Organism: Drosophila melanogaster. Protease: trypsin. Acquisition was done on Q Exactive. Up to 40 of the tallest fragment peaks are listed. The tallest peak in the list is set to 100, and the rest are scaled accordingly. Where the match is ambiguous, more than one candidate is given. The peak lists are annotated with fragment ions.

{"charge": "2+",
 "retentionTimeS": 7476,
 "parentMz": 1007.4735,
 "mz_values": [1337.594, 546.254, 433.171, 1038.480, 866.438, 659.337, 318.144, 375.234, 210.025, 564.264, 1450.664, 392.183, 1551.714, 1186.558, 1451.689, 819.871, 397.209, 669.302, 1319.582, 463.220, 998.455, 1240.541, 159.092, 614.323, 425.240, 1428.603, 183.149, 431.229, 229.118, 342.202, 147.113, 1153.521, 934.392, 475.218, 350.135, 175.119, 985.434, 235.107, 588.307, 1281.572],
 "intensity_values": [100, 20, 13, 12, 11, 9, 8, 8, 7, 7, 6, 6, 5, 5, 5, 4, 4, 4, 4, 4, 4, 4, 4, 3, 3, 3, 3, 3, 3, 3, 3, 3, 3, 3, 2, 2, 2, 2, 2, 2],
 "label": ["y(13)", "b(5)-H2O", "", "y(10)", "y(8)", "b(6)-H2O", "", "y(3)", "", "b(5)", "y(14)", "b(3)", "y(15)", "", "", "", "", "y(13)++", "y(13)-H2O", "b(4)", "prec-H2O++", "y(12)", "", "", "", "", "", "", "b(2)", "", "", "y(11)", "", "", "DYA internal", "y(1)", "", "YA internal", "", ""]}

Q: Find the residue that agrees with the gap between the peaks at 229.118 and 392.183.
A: The difference is 163.065, which corresponds to tyrosine (Y), residue mass 163.063.

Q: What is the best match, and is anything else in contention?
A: LDYATIPSDGDFGTADSLR (0.99)

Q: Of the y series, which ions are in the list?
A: y1, y3, y8, y10, y11, y12, y13, y14 and y15.